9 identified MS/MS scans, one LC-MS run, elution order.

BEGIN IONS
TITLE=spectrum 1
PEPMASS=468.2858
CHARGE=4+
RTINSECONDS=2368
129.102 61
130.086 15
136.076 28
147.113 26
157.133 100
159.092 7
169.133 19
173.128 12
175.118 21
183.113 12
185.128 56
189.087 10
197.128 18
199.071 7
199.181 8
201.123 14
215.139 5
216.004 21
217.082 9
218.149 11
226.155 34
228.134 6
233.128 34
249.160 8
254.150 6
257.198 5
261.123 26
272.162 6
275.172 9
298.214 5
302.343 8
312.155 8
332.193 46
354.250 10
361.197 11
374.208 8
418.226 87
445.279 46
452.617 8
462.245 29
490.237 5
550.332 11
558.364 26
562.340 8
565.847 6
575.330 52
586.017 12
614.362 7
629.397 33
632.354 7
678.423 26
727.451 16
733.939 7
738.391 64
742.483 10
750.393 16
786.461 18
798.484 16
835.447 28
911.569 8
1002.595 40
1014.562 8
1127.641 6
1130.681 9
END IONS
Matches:
#1 IALSEPKKPYLAILGGAK isolated at M+1: 99%
PTMs: none | Calculated mass: 1868.1135 Da
Labelled peaks: a2 157.13, y1-H2O 129.10, b2 185.13, y5 445.28, y4 332.19, y10 1002.60, int. PK 226.16, int. PY-CO 233.13, y7 629.40, immonium Y 136.08, y6 558.36, int. PY 261.12, y13^2 678.42, y1 147.11, y15^2 786.46, int. PKKPYL 727.45, y1-NH3 130.09, y2-NH3 201.12, y17^3 586.02, y2 218.15, y8 742.48, int. SE-CO 189.09, int. PKK 354.25, y3 275.17, y11 1130.68, int. SE 217.08, y13^3 452.62, y16^3 562.34, int. PYL 374.21, int. PKKPY 614.36, int. SE-H2O 199.07, y14-H2O^2 733.94, int. ALS 272.16, y11^2 565.85, b10 1127.64, int. ALS-H2O 254.15, int. LGG 228.13, int. KK 257.20, b3 298.21

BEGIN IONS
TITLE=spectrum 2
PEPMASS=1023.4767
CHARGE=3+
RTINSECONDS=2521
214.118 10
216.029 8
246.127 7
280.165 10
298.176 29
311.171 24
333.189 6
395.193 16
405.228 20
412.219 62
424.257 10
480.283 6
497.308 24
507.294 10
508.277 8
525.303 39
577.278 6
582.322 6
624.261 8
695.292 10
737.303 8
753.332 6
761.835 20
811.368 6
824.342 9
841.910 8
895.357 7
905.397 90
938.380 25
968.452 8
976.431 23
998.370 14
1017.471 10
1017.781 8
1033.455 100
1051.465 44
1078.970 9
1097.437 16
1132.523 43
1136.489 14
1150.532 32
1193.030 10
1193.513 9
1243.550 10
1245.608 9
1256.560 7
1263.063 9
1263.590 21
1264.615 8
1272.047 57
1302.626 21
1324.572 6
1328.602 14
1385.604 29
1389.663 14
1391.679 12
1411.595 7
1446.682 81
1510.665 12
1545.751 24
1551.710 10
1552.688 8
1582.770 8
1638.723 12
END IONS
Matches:
#1 TPVNIGTLDDDDEHVGSGLVGAPAC[+57.0215]GDVMR isolated at M+1: 99%
PTMs: carbamidomethylation on C25 | Calculated mass: 3066.4023 Da
Labelled peaks: y10 1033.46, y8 905.40, y15 1446.68, b4 412.22, y11 1132.52, b5 525.30, b3 298.18, b13 1385.60, int. PVN 311.17, y16 1545.75, a5 497.31, y9 976.43, y13 1302.63, y3 405.23, b14^2 761.84, b4-NH3 395.19, y14 1389.66, y22^2 1136.49, y26^2 1328.60, int. VN 214.12, y23^2 1193.03, y24^2 1243.55, b3-H2O 280.17, precursor-NH3^3 1017.47, b5-H2O 507.29, int. PVNI 424.26, y21^2 1078.97, y12 1245.61, y25-H2O^2 1263.06, y6 737.30, b19^2 968.45, b5-NH3 508.28, y17^2 841.91, b12 1256.56, b6 582.32, b15^2 811.37, y5 577.28

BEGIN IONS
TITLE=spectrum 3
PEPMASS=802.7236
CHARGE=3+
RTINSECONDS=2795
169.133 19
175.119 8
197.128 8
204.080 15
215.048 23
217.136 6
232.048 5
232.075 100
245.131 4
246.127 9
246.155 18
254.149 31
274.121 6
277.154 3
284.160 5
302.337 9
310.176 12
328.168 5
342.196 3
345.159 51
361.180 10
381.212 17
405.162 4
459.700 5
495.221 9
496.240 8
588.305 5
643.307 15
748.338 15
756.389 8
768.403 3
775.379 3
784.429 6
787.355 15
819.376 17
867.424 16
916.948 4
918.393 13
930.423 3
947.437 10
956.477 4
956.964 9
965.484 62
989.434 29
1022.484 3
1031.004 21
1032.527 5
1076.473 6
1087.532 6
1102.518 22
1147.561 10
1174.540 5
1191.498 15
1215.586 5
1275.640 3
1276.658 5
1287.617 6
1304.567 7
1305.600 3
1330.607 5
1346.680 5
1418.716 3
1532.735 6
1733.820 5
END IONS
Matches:
#1 AC[+57.0215]IMPVSNGEAKDYLIFDAYK isolated at M+1: 99%
PTMs: carbamidomethylation on C2 | Calculated mass: 2404.1443 Da
Labelled peaks: b2 232.08, y17^2 965.48, b3 345.16, y18^2 1031.00, int. PV-CO 169.13, y3 381.21, y15^2 867.42, y5 643.31, a2 204.08, y2 310.18, y9 1147.56, int. C[+57.0215]I-CO 246.13, y17-NH3^2 956.96, y6 756.39, int. PV 197.13, y4 496.24, int. C[+57.0215]I 274.12, int. IM-CO 217.14, y19^2 1087.53, y13 1532.74, int. PVS 284.16, int. MPV 328.17, y11 1346.68, y15 1733.82, y8 1032.53, int. IM 245.13, y17-H2O^2 956.48, int. C[+57.0215]IM 405.16, y16^2 916.95, y10 1275.64, int. YL 277.15, y18-NH3^2 1022.48, b9 930.42

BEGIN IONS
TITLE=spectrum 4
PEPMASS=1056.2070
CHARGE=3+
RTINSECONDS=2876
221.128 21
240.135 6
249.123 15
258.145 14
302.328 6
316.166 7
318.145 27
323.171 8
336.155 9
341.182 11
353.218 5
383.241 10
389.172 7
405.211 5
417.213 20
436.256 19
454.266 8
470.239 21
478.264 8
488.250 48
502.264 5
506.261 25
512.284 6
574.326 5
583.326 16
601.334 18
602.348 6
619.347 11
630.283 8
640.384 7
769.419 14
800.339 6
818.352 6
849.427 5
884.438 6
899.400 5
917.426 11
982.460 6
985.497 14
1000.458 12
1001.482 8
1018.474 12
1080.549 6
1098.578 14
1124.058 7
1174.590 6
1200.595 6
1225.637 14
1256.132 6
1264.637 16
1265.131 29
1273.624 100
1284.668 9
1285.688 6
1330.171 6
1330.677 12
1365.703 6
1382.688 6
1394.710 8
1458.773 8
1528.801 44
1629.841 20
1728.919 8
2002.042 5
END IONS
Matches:
#1 TFSVAIPTTSGTGSEVTPFSVITDEKEHVK isolated at M+2: 99%
PTMs: none | Calculated mass: 3163.5925 Da
Labelled peaks: y24^2 1273.62, b5-H2O 488.25, y13 1528.80, y24-NH3^2 1265.13, b3-H2O 318.15, b5 506.26, a2 221.13, b4-H2O 417.21, y14 1629.84, b6-H2O 601.33, y24-H2O^2 1264.64, b2 249.12, int. EK 258.15, y6 769.42, y9 1098.58, y8 985.50, y25^2+i 1330.68, b6 619.35, y3 383.24, b3 336.16, y11 1284.67, a5 478.26, y28^2 1458.77, y15 1728.92, y21^2 1124.06, y5 640.38, y4 512.28, y26^2 1365.70, int. EK-H2O 240.14, y22^2 1174.59, y7 884.44, y25^2 1330.17, b27-H2O^2 1382.69, y20^2 1080.55, int. FSVA 405.21, y18 2002.04

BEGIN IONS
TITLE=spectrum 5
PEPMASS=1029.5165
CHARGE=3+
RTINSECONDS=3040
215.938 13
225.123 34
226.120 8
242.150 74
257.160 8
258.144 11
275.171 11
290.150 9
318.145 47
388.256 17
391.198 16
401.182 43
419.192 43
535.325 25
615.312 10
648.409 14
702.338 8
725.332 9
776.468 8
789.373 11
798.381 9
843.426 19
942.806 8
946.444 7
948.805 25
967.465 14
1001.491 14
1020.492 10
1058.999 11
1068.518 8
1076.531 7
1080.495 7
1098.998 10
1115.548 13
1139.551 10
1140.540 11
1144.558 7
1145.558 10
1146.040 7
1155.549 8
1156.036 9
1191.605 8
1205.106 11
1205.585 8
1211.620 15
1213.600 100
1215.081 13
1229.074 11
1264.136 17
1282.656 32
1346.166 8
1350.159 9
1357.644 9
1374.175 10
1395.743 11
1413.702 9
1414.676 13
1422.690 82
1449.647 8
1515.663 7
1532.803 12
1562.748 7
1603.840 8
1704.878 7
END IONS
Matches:
#1 IQPGYTPVIDC[+57.0215]HTAHIAC[+57.0215]QFQLFLQK isolated at M+1: 99%
PTMs: carbamidomethylation on C11 and carbamidomethylation on C18 | Calculated mass: 3084.5314 Da
Labelled peaks: y20^2 1213.60, y24^2 1422.69, b2 242.15, int. PGY 318.15, int. PGYT 419.19, b2-NH3 225.12, y10 1282.66, y4 535.33, y24^3 948.81, y21^2 1264.14, y3 388.26, y9 1211.62, y5 648.41, y16^2 1001.49, y18^2 1115.55, y12 1532.80, y2 275.17, y20-NH3^2 1205.11, y17^2 1059.00, y11 1395.74, y2-NH3 258.14, int. PGYTPV 615.31, y23^2 1374.18, y24-H2O^2 1413.70, int. QP 226.12, b20^2 1155.55, y13 1603.84, y2-H2O 257.16, y6 776.47, y14 1704.88

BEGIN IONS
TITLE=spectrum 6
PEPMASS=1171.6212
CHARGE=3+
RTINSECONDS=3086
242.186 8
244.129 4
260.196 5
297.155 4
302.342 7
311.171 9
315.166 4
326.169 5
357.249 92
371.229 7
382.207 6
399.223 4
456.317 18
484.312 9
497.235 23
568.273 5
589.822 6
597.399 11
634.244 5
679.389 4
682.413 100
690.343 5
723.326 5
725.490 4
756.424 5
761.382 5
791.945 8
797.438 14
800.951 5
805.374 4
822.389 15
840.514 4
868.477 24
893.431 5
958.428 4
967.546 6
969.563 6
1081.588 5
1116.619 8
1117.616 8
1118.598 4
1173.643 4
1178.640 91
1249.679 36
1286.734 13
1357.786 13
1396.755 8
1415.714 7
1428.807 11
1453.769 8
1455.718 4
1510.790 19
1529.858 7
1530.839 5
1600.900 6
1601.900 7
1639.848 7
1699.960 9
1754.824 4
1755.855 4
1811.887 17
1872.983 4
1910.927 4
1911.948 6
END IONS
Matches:
#1 LKEILKDEFGLAATAVGDEGGFAPNVADPEVPLK isolated at M+2: 99%
PTMs: none | Calculated mass: 3509.8294 Da
Labelled peaks: y6 682.41, y3 357.25, y11 1178.64, y12 1249.68, y8 868.48, int. PNVAD 497.24, y15 1510.79, y4 456.32, y18 1811.89, y7 797.44, b11 1286.73, b5 597.40, b13 1428.81, int. PNV 311.17, b16 1699.96, b4 484.31, b9+i 1117.62, y13 1396.76, b2 242.19, y14 1453.77, b15-H2O^2 791.95, b9 1116.62, b3 371.23, b15+i 1601.90, b14 1529.86, b15 1600.90, int. APNV 382.21, b8 969.56, y9 967.55, y11^2 589.82, y10 1081.59, b15^2 800.95, int. PEV 326.17, b14-H2O^2 756.42, y2 260.20, y7^2 399.22, b10 1173.64, b12^2 679.39, int. KD 244.13, int. AATA 315.17, b6 725.49, b7 840.51

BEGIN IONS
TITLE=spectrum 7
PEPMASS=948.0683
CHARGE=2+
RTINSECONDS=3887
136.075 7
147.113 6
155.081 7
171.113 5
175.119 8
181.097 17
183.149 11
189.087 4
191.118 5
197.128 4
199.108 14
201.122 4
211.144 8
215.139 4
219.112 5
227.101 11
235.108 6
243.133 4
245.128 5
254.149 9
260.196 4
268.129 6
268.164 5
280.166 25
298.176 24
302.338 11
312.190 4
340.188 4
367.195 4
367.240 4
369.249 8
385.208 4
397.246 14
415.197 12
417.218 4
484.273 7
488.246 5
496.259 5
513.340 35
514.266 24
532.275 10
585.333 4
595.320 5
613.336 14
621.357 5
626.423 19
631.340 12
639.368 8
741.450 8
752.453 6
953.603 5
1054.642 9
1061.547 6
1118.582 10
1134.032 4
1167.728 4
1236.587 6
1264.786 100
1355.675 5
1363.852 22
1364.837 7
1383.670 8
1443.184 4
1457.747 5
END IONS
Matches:
#1 FSPTVVPLTLVDLPGLVK: 99%
PTMs: none | Calculated mass: 1894.1179 Da | Precursor mass error: +2.2 ppm
Labelled peaks: y12 1264.79, y5 513.34, int. PTV-H2O 280.17, b5-H2O 514.27, int. PTV 298.18, y13 1363.85, y6 626.42, int. PT-H2O 181.10, int. PT 199.11, b6-H2O 613.34, int. PTVV 397.25, b4-H2O 415.20, b6 631.34, int. PL-CO 183.15, b5 532.28, y10 1054.64, int. PL 211.14, int. PLTLVD 639.37, y7 741.45, int. PG 155.08, b2 235.11, y1 147.11, int. GL 171.11, y9 953.60, int. LPG 268.16, int. SPTV 385.21, int. PLT 312.19, int. VP 197.13, int. LT 215.14, y11 1167.73, int. TV 201.12

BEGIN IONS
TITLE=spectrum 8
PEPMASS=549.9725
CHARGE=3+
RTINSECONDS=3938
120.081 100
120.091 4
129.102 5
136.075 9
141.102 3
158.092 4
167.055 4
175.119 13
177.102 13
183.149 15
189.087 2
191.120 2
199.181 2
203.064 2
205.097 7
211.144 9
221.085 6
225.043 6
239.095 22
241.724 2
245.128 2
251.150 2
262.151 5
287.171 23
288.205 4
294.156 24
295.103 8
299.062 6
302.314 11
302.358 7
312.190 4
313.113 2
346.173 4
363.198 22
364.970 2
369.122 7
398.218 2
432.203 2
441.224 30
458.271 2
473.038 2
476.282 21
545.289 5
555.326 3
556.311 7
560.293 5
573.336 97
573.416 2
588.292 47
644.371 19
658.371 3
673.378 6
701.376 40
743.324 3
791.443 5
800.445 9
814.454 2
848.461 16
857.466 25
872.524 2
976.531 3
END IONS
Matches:
#1 [+43.0058]-LHFFLVGFAPLTSR: 90%
PTMs: carbamylation on the N-terminus | Calculated mass: 1646.8933 Da | Precursor mass error: +1.4 ppm
Labelled peaks: immonium F 120.08, y5 573.34, b4 588.29, b5 701.38, b3 441.22, b7 857.47, b2 294.16, y5^2 287.17, y3 363.20, y4 476.28, y6 644.37, y8 848.46, int. PL-CO 183.15, int. GF-CO 177.10, y1 175.12, int. PL 211.14, b6 800.45, int. GF 205.10, y5-NH3 556.31, a5 673.38, y2 262.15, int. HFFL 545.29, a1 129.10, y7 791.44, int. PLT 312.19, y3-NH3 346.17, y1-NH3 158.09, y5-H2O 555.33, int. HFF 432.20, int. TS 189.09, y4-H2O 458.27

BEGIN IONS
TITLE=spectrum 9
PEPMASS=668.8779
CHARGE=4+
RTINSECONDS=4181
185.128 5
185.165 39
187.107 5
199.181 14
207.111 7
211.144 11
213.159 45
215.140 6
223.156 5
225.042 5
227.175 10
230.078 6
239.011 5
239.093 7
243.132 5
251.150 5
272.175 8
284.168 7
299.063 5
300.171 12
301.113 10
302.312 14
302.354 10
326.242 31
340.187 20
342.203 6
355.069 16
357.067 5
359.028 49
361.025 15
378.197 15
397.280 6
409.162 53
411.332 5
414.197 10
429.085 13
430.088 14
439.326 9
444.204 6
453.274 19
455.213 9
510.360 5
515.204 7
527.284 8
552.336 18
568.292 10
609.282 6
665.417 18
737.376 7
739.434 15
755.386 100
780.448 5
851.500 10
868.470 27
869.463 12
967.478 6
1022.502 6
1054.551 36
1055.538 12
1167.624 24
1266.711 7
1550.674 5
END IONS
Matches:
#1 LVLIANDVDPLELVLWLPTLC[+57.0215]HK isolated at M+1: 99%
PTMs: carbamidomethylation on C21 | Calculated mass: 2670.4819 Da
Labelled peaks: y6 755.39, b2 213.16, a2 185.17, y8 1054.55, b3 326.24, y7 868.47, y9 1167.62, int. PLE 340.19, int. PLELV 552.34, y6^2 378.20, b7 739.43, int. LI-CO 199.18, int. LW 300.17, int. PL 211.14, int. AND 301.11, int. LI 227.18, int. IAND 414.20, int. DPLE 455.21, b4 439.33, int. LW-CO 272.18, y10 1266.71, y6-H2O 737.38, y2 284.17, y3 444.20, int. ELV 342.20, int. ND 230.08, int. TL 215.14, int. PTLC[+57.0215]H 609.28, int. VLIA 397.28, b5 510.36, a4 411.33, int. LE 243.13, int. IA 185.13

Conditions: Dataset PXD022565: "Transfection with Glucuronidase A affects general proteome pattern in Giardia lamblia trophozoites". The sample material stems from Giardia duodenalis assemblage B. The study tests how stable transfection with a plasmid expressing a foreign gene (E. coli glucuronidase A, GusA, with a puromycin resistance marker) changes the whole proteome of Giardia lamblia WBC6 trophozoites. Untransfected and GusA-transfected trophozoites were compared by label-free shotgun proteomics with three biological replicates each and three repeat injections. Experimental condition: strain: WBC6; material: trophozoites; genotype: wild type (untransfected); medium: modified TYI-S-33. The digest was prepared with trypsin. The peptide ions were fragmented by HCD; the mass spectrometer was Q Exactive HF.